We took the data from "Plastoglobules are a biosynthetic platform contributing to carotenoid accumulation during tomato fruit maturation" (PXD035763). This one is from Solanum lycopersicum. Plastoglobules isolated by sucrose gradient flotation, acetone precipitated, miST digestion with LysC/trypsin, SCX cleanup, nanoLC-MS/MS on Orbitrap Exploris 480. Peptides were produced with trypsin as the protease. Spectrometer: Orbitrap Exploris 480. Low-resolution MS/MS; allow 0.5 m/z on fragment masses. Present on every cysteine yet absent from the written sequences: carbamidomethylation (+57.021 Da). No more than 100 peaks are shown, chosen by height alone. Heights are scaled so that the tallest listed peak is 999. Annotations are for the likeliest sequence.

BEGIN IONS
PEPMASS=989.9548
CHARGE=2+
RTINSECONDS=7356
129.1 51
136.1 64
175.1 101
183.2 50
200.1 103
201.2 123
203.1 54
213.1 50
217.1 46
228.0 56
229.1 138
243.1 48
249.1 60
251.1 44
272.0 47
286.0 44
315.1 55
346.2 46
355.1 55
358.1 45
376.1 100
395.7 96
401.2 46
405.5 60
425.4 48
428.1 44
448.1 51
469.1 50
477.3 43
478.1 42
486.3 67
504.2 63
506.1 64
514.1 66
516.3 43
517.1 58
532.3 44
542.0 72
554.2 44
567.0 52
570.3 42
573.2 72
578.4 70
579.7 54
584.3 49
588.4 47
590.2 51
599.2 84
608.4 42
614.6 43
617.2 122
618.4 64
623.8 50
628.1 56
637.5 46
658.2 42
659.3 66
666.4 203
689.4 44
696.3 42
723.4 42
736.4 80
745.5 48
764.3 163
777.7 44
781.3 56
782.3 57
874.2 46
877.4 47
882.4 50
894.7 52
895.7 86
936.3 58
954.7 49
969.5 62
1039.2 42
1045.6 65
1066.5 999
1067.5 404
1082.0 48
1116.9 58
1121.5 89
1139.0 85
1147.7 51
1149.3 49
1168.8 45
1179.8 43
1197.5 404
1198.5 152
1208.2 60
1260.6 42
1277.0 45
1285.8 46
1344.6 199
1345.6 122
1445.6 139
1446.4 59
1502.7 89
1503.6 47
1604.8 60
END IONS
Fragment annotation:
Imm-Y 136.1
y(1) 175.1
a(2) 201.2
b(2) 229.1
b(3)-H2O 358.1
b(3) 376.1
b(4) 477.3
b(5)-H2O 516.3
y(11)²⁺ 599.2
b(6)-H2O 617.2
b(6)-H2O 13C 618.4
y(6) 666.4
y(13)²⁺ 723.4
b(7)-H2O or y(7)-NH3 764.3
y(7) 781.3
b(7) 782.3
y(8) 882.4
y(9) 969.5
y(10) 1066.5
y(10) 13C 1067.5
y(11) 1197.5
y(12) 1344.6
y(12) 13C 1345.6
y(13) 1445.6
y(13) 13C 1446.4
y(14) 1502.7
y(14) 13C 1503.6
Proposed sequence: DLFTGTFMPSTDLTGGYR
ID confidence: 0.99
Modifications: none
Calculated mass: 1977.9142 Da
Error: -9.7 ppm
Explained intensity: 50%
Residues whose order the peaks leave open: D1-L2, L13-Y17